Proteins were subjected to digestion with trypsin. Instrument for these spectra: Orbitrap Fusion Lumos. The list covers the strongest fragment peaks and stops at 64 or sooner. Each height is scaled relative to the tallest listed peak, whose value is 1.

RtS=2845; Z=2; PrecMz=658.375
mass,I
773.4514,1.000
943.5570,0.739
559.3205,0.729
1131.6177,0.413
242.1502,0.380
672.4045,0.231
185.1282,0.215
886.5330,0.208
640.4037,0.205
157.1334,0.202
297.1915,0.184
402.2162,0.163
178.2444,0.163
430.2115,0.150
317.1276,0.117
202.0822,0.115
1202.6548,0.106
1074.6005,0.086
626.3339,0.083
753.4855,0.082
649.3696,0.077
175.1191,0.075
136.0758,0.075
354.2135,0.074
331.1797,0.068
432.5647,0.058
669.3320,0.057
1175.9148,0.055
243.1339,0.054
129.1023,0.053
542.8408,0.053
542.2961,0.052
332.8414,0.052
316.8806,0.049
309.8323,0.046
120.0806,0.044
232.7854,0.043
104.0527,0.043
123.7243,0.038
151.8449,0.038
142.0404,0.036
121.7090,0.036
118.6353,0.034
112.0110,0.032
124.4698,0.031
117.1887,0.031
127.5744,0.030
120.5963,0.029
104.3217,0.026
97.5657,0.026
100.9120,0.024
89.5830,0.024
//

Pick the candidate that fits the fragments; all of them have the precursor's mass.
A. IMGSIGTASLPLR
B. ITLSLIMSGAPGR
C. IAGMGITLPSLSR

C
The matched b and y ions number 2 for A, 2 for B and 12 for C.

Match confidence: high
Fragment assignments: 773.4514 y7, 943.5570 y9, 559.3205 y5, 1131.6177 y11, 242.1502 b3, 672.4045 y6, 185.1282 b2, 886.5330 y8, 157.1334 a2, 402.2162 a5, 430.2115 b5, 317.1276 int. AGMG, 1202.6548 y12, 1074.6005 y10, 626.3339 b7-18, 649.3696 precursor-18(2+), 175.1191 y1, 542.2961 y5-17, 104.0527 imm(M)